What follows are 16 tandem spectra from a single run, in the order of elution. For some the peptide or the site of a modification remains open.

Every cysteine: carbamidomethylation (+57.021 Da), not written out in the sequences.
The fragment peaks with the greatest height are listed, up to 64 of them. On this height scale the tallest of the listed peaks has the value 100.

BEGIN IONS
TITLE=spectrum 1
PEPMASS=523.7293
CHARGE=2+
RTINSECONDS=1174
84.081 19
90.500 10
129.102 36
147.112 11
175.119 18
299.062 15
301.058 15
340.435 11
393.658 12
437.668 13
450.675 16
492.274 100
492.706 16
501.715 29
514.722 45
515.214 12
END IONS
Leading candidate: no confident match

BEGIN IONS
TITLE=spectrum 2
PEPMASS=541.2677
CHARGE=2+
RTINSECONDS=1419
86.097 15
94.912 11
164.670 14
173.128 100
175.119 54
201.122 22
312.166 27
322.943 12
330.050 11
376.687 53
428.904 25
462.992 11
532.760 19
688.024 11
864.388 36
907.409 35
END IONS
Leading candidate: SIEERYER
Confidence: 80%
Also possible: n/a
Peak identities: a2 173.13 | y1 175.12 | y5++ 376.69 | y6-NH3 864.39 | b7 907.41 | y4++ 312.17 | b2 201.12 | L/I immonium 86.10

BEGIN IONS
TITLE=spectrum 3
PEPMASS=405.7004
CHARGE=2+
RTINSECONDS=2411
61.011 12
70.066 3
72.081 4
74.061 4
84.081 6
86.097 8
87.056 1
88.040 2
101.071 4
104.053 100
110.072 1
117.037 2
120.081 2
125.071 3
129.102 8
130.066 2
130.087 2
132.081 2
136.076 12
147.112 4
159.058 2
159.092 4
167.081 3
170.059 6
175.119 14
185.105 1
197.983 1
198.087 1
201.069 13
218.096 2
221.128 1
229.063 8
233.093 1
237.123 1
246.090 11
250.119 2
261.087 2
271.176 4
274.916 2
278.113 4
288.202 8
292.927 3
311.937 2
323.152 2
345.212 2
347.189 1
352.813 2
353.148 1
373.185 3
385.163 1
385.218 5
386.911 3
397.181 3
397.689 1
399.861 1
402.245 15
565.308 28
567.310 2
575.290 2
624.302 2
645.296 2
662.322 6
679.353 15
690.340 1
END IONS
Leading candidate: no confident match

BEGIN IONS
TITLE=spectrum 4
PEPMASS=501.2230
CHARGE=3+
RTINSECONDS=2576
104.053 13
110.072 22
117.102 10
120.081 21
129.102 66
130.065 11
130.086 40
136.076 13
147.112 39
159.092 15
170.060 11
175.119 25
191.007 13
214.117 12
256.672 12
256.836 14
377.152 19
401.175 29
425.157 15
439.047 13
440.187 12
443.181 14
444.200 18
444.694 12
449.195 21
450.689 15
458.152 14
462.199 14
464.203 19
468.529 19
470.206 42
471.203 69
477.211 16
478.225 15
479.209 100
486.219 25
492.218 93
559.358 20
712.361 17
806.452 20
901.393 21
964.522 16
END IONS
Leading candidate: none found

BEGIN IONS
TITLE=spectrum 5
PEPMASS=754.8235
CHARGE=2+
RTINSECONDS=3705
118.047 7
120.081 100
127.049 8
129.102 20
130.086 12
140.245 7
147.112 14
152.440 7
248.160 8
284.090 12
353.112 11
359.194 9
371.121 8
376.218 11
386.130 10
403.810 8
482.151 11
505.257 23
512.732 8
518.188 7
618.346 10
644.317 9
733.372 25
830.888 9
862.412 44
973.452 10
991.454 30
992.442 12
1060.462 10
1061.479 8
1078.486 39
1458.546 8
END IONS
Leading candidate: not identified

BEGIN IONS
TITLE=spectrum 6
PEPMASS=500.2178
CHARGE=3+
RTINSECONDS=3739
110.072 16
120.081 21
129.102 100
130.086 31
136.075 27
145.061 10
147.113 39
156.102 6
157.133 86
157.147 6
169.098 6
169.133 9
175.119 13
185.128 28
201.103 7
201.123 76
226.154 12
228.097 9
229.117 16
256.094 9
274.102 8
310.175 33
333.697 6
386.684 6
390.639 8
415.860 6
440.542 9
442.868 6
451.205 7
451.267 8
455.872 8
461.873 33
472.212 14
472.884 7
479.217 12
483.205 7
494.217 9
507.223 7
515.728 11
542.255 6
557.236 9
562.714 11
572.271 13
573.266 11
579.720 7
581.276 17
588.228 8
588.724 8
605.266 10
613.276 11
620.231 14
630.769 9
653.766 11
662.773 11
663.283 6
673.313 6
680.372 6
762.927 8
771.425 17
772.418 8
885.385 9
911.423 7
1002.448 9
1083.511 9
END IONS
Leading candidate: no confident match

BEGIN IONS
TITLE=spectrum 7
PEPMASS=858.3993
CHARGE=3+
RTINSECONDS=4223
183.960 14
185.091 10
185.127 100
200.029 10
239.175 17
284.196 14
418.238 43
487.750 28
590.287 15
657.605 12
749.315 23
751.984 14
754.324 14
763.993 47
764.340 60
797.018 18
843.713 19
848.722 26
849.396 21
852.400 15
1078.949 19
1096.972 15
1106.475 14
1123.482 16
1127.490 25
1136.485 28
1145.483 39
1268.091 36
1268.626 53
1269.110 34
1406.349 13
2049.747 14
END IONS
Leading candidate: no peptide assigned

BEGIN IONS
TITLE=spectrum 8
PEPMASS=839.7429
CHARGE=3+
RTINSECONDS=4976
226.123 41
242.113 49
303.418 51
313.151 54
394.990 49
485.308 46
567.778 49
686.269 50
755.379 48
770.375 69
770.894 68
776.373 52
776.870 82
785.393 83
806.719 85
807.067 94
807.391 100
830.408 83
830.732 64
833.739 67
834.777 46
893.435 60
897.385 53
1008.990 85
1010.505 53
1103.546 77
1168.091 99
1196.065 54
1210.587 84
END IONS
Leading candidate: unassigned

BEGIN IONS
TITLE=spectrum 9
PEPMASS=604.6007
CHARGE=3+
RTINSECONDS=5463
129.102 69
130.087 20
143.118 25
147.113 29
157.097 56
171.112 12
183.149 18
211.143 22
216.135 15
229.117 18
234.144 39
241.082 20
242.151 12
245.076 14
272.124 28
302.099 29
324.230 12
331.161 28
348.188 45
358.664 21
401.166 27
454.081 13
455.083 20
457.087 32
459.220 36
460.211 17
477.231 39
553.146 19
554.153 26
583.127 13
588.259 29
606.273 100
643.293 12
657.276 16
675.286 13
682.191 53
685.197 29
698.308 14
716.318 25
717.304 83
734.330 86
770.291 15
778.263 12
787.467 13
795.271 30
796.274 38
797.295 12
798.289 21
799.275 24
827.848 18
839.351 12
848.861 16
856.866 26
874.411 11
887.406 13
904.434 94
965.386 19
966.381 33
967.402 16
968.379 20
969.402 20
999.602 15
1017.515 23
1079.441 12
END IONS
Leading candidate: unknown

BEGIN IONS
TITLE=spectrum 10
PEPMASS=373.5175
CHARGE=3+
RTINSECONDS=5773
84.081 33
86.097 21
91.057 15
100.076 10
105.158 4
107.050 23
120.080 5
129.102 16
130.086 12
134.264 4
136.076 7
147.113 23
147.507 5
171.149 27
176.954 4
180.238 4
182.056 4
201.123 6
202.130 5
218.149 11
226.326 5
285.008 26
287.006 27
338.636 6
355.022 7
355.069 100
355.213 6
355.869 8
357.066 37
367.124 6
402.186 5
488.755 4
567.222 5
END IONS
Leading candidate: no reliable match

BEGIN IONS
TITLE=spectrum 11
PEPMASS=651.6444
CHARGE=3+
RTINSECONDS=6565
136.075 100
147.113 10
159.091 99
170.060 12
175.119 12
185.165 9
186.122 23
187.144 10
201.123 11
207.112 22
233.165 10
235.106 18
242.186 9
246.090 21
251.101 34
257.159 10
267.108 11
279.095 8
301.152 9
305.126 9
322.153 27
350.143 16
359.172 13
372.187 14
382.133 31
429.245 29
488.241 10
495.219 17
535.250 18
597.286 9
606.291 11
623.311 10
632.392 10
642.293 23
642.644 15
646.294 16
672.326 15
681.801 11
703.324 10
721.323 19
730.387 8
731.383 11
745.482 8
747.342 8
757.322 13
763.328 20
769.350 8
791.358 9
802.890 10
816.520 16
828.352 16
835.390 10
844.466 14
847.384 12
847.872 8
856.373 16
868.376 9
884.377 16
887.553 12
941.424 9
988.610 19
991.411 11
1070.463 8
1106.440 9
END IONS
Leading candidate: not identified

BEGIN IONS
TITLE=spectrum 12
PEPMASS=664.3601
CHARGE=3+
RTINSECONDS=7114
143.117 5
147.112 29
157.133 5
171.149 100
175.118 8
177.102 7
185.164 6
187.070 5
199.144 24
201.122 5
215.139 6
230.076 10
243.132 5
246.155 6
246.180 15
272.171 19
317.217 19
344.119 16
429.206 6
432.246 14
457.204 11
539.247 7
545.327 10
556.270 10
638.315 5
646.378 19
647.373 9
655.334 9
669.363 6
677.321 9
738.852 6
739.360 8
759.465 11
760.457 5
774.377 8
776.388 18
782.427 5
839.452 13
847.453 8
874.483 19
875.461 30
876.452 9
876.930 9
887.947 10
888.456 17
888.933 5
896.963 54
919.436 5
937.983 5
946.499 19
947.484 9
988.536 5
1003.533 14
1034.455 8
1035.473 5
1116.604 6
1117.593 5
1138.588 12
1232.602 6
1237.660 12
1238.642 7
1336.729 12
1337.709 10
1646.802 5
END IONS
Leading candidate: no reliable match

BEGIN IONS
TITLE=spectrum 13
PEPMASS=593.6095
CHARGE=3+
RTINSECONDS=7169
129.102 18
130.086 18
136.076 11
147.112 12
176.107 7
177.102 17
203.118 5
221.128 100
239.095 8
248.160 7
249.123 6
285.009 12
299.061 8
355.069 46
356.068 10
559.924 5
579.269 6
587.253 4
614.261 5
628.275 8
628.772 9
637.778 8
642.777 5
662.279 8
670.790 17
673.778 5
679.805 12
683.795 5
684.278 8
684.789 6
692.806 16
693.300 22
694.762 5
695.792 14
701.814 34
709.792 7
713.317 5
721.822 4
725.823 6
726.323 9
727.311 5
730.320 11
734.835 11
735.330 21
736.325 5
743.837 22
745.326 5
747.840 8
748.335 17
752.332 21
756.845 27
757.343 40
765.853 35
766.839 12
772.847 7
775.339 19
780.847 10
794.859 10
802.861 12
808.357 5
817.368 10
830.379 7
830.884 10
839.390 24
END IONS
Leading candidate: no peptide assigned

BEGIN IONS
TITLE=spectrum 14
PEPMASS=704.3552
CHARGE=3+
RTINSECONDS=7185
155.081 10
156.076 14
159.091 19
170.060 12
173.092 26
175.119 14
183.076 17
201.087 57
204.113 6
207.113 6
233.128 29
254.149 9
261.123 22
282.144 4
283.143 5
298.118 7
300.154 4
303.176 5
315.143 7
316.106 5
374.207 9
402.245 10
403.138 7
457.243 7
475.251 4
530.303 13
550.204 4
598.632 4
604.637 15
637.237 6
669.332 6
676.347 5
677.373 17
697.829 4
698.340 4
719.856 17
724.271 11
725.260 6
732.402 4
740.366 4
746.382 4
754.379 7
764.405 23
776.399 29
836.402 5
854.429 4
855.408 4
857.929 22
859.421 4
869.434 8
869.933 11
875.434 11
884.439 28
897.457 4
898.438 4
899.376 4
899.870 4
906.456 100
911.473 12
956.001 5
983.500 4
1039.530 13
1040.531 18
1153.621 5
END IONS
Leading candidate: not identified

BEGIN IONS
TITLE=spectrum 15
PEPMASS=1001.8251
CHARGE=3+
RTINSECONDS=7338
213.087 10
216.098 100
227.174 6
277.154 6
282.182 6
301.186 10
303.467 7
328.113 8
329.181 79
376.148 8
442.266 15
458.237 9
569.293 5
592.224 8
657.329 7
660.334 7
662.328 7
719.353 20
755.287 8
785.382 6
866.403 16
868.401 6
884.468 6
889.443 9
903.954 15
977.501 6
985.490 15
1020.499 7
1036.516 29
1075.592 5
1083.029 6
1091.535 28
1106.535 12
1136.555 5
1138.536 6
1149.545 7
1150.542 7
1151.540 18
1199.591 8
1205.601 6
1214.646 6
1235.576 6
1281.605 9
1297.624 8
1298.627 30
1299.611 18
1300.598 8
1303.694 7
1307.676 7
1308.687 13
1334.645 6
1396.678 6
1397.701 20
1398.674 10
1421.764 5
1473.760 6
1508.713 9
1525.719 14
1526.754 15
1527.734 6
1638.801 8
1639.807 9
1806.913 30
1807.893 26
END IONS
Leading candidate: no confident match

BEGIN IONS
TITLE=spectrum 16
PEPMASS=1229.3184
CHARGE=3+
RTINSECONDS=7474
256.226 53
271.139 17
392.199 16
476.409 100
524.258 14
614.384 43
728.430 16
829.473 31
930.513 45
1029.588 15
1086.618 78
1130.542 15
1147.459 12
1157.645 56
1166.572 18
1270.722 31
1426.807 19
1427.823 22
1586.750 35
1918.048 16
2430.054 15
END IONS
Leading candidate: unassigned
Seems to contain ions of: MLFFIDTANIDEIKEAYELGVLAGVTTNPSLVAK (3+, m/z 1228.31): b3 392.20 | y6 614.38 | y7 728.43 | y8 829.47 | y10 1029.59 | y11 1086.62 | y12 1157.65

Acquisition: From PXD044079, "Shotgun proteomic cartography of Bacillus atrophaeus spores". Taxonomy: Bacillus atrophaeus ATCC 9372. Recorded for this sample: strain: ATCC 9372; material: spores; extract: SDS-PAGE single band, trypsin digest. enzyme=trypsin. Which instrument? Q Exactive HF.